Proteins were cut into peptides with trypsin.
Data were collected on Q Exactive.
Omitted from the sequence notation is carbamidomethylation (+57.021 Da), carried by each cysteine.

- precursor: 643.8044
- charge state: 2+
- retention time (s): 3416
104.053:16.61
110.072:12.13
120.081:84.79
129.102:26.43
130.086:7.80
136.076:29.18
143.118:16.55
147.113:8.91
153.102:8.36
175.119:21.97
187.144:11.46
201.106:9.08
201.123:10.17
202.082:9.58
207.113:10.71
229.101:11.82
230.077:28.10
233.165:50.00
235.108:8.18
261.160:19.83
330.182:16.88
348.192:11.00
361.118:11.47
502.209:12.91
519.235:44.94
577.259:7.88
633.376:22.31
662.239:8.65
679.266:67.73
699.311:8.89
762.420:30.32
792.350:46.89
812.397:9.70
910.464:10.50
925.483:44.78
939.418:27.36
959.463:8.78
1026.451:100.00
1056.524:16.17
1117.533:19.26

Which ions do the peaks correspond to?
y1 +R: 175.119
y4 +PSC: 519.235
y5 +C: 679.266
y6 +I: 792.350
y7 +F: 939.418
y8 +S: 1026.451
b2 +FL: 261.160
b3 +S: 348.192
y4-NH3: 502.209
y5-NH3: 662.239
b3-H2O: 330.182
a2: 233.165
int LS: 201.123
int SF-CO: 207.113
int SF: 235.108
Imm-F: 120.081

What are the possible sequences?
FLSFICPSCR
Confidence: 0.99

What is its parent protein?
CpXC domain-containing protein (FUT82_12245, A0A0B7GRJ7, Treponema phagedenis), residues 36 to 45.

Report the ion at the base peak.
Ion y8 is the peak at m/z 1026.451: the last 8 residues (SFICPSCR), charge 1+.

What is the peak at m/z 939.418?
The peak at m/z 939.418 is y7: the last 7 residues (FICPSCR), charge 1+.